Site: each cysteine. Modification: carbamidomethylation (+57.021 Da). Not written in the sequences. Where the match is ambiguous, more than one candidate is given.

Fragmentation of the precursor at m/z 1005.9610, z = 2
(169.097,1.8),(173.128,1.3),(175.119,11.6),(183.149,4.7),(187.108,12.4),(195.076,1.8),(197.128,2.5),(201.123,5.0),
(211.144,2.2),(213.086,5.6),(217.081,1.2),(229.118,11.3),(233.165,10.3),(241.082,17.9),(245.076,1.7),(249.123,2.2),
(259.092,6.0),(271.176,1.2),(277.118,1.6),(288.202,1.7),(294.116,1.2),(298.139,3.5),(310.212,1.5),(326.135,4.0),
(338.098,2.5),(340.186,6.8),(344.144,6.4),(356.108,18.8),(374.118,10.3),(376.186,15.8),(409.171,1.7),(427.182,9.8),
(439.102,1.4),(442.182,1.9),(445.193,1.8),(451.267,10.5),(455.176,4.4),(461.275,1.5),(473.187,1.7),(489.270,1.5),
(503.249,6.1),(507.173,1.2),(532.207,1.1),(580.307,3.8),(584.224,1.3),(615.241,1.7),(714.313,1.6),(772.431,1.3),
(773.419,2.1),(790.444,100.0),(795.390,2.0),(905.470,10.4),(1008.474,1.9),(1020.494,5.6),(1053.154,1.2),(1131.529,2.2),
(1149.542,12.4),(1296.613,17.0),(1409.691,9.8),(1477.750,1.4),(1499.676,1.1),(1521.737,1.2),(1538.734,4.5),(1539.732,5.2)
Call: EEDVELFEDDPIEYIR - confident, 99%
Precursor error: -1.6 ppm | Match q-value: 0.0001 | Source protein: Importin alpha re-exporter (CSE1, P33307) | Measured neutral mass: 2009.907 Da
Ions assigned: 175.119 y1, 183.149 int. PI-CO, 201.123 int. VE-CO, 211.144 int. PI, 213.086 int. DP, 217.081 int. ED-CO, 229.118 int. VE, 241.082 b2-H2O, 245.076 int. ED, 249.123 int. FE-CO, 259.092 b2, 271.176 y2-NH3, 277.118 int. FE, 288.202 y2, 326.135 int. EDV-H2O, 340.186 int. PIE, 344.144 int. EDV, 356.108 b3-H2O, 374.118 b3, 445.193 a4, 451.267 y3, 455.176 b4-H2O, 473.187 b4, 489.270 int. VELF, 503.249 int. PIEY, 507.173 int. FEDD, 580.307 y4, 584.224 b5-H2O, 772.431 y6-H2O, 773.419 y6-NH3, 790.444 y6, 905.470 y7, 1020.494 y8, 1131.529 y9-H2O, 1149.542 y9, 1296.613 y10, 1409.691 y11, 1538.734 y12, 1539.732 y12 isotope

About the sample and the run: Source species: Saccharomyces cerevisiae. Recorded for this sample: medium: YPD. The peptides result from digestion with trypsin. These spectra were measured on Q Exactive HF.